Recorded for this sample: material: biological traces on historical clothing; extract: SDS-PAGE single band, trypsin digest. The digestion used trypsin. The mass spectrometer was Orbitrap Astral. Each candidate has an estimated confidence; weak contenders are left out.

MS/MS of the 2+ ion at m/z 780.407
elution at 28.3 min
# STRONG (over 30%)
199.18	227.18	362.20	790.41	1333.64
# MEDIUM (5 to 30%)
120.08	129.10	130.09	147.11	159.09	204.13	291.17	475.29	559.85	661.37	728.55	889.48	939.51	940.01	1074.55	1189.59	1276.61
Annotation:
ion	m/z
y(1) +K	147.11
y(2) +G	204.13
y(3) +S	291.17
y(4) +A	362.20
y(5) +I	475.29
y(6) +W	661.37
y(7) +E	790.41
y(8) +V	889.48
y(10) +NA	1074.55
y(11) +D	1189.59
y(12) +S	1276.61
y(13) +G	1333.64
b(2) +LI	227.18
y(1)-H2O	129.10
y(1)-NH3	130.09
a(2)	199.18
Imm-W	159.09
Rank 1: LIGSDNAVEWIASGK
Certainty: 0.99
Modifications: none
Molecular formula: C69H110N18O23
Intensity explained: 84%
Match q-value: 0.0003
Observed mass: 1558.799 Da